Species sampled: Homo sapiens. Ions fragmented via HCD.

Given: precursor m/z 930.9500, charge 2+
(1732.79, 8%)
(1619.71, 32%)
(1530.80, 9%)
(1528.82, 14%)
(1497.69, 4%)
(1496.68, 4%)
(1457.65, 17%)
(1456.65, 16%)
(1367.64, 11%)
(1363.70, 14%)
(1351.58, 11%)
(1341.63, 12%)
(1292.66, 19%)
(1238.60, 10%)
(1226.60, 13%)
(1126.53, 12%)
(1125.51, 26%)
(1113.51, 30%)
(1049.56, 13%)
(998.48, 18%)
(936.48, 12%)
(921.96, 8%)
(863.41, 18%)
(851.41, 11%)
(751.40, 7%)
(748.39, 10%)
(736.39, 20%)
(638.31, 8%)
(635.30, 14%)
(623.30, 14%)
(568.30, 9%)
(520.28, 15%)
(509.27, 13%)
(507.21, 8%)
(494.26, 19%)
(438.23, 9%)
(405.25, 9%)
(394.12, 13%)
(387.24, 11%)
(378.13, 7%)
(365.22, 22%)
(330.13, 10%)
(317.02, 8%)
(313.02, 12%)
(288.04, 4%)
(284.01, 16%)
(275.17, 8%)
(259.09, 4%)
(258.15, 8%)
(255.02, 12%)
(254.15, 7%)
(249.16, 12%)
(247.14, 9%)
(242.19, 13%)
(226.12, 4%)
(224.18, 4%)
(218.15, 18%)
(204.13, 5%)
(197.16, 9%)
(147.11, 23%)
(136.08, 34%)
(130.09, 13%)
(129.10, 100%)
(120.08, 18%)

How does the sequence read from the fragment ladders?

The precursor, m/z 930.9500 with charge state 2+, has neutral mass 1859.885 Da.

The y series goes from the C-terminus, and its starting value is water plus a proton (19.018):
y1 147.11: +128.09 = K
y2 218.15: +71.04 = A
y3 365.22: +147.07 = F
y4 494.26: +129.04 = E
y5 623.30: +129.04 = E
y6 736.39: +113.09 = L/I
y7 851.41: +115.02 = D
y8 998.48: +147.07 = F
y9 1113.51: +115.03 = D
y10 1226.60: +113.09 = L/I
y11 1341.63: +115.03 = D
y12 1456.65: +115.02 = D
y13 1619.71: +163.06 = Y
y14 1732.79: +113.08 = L/I
Whole peptide (MH+) minus the last y ion: 128.10 = K

b series read N-terminus first; origin at a proton (1.007):
b2 242.19: +241.18 = a gap consistent with K + L/I
b3 405.25: +163.06 = Y
b4 520.28: +115.03 = D
b5 635.30: +115.02 = D
b6 748.39: +113.09 = L/I
b7 863.41: +115.02 = D
b9 1125.51: +262.10 = a gap consistent with D + F, or M + M
b10 1238.60: +113.09 = L/I
b11 1367.64: +129.04 = E
b12 1496.68: +129.04 = E
Remainder from the last b ion to MH+ minus water: 346.20 = a stretch that the mass alone does not identify

The peptide that matches is KLYDDIDFDIEEFAK, with a calculated mass of 1859.883 Da. Caveat: nothing in these steps tells L from I.

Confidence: secure, 99%
Marked peaks: 129.10 (y1-18), 136.08 (immonium Y), 1619.71 (y13), 1113.51 (y9), 1125.51 (b9), 147.11 (y1), 365.22 (y3), 736.39 (y6), 494.26 (y4), 863.41 (b7), 998.48 (y8), 218.15 (y2), 120.08 (immonium F), 1457.65 (y12+i), 1456.65 (y12), 520.28 (b4), 635.30 (b5), 623.30 (y5), 242.19 (b2), 394.12 (int(YDD)), 1226.60 (y10), 130.09 (y1-17), 1341.63 (y11), 387.24 (b3-18), 851.41 (y7), 1367.64 (b11), 1238.60 (b10), 748.39 (b6), 405.25 (b3), 1732.79 (y14), 507.21 (int(LYDD)), 378.13 (int(DFD)), 224.18 (b2-18), 259.09 (int(EE)), 1497.69 (b12+i), 1496.68 (b12)